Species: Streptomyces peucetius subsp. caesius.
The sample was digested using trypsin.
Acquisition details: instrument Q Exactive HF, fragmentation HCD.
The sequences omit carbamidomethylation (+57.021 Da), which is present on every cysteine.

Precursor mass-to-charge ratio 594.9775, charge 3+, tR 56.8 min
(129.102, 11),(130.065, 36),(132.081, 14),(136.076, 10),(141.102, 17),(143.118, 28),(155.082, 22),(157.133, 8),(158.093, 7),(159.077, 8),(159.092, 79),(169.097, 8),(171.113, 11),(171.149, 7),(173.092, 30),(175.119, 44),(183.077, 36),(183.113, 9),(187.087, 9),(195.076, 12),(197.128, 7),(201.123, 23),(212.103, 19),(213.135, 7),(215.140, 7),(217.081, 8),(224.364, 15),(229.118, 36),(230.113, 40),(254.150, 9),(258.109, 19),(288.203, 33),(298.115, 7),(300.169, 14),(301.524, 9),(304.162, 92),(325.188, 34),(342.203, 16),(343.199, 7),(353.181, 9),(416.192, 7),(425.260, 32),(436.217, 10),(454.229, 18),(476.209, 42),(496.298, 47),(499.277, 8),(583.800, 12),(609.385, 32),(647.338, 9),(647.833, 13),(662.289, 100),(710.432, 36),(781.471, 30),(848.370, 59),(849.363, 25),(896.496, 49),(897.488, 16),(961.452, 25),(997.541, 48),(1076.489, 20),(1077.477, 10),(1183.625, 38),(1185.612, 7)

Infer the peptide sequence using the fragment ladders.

Since the precursor at m/z 594.9775 has charge 3+, its neutral mass is 1781.911 Da.

The y-ion series, read from the C-terminus, with a start of 19.018 (water plus a proton):
y1 175.119: +156.101 = R
y2 288.203: +113.084 = L/I
y3 425.260: +137.057 = H
y4 496.298: +71.038 = A
y5 609.385: +113.087 = L/I
y6 710.432: +101.047 = T
y7 781.471: +71.039 = A
y8 896.496: +115.025 = D
y9 997.541: +101.045 = T
y10 1183.625: +186.084 = W
Taking the last y ion from MH+ leaves 599.29 = a stretch that the mass alone does not identify

What the steps support is (599.29 Da)WTDATLAHLR; they leave the rest open. Each L may be isoleucine.

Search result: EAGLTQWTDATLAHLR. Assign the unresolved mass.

Gap 599.29 -> EAGLTQ (599.291)
Its calculated mass is 1781.906 Da, and the precursor gives 1781.911.

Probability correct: 99%
Annotation: internal-GL-CO at 143.118, y1-NH3 at 158.093, immonium W at 159.092, internal-GL at 171.113, a2 at 173.092, y1 at 175.119, b2-H2O at 183.077, internal-LT-H2O at 197.128, y3 2+ at 213.135, internal-LT at 215.140, internal-TD at 217.081, a3 at 230.113, b3 at 258.109, y2 at 288.203, internal-LTQ-H2O at 325.188, internal-LTQ at 343.199, b4-H2O at 353.181, internal-TQW at 416.192, y3 at 425.260, b5-H2O at 454.229, y4 at 496.298, y9 2+ at 499.277, y10-NH3 2+ at 583.800, y5 at 609.385, y11-H2O 2+ at 647.338, y11-NH3 2+ at 647.833, y6 at 710.432, y7 at 781.471, y8 at 896.496, y9 at 997.541, y10 at 1183.625
Further peaks fit a co-eluting peptide: LDLWWGDER [z=2] - b2 at 229.118, y2 at 304.162, b3 at 342.203, y4 at 476.209, y5 at 662.289, y6 at 848.370, y7 at 961.452